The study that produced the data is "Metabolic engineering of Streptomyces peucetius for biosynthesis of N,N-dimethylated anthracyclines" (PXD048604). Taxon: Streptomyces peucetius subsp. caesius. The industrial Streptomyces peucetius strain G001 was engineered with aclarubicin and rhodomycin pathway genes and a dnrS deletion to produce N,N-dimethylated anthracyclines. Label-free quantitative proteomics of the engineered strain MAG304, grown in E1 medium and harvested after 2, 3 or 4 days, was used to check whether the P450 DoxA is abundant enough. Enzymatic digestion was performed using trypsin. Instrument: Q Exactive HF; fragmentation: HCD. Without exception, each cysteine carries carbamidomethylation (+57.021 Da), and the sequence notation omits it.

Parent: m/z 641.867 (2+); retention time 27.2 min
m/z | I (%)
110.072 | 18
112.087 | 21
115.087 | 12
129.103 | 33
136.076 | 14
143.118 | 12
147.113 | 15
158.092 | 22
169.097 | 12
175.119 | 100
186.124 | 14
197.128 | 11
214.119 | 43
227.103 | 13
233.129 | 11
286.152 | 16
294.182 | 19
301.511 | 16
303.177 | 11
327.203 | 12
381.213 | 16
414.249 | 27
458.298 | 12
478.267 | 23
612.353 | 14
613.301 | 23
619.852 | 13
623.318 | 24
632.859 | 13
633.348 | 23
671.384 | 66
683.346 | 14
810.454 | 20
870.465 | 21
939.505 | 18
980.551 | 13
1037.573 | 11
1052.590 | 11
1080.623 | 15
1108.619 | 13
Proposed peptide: VNLERPTAVGAR (confidence 99%)
Modifications: none
Calculated monoisotopic mass: 1281.7153 Da
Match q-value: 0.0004
Protein match: Riboflavin synthase (OGH68_05915, A0ABY6I240)
Location: 81-92
Observed mass: 1281.719 Da
Residues the ladder does not order: V1-N2, P6-T7, A8-V9
Fragment annotation:
ion	m/z
Imm-R-NH3	112.087
y1-NH3	158.092
y1	175.119
a2	186.124
b2	214.119
y3-NH3	286.152
y3	303.177
b3	327.203
y8^2	414.249
b5	612.353
precursor-H2O^2	632.859
precursor-NH3^2	633.348
y7	671.384
b7	810.454
y9-NH3	939.505
b9	980.551
b10	1037.573
y10-NH3	1052.590
a11	1080.623
b11	1108.619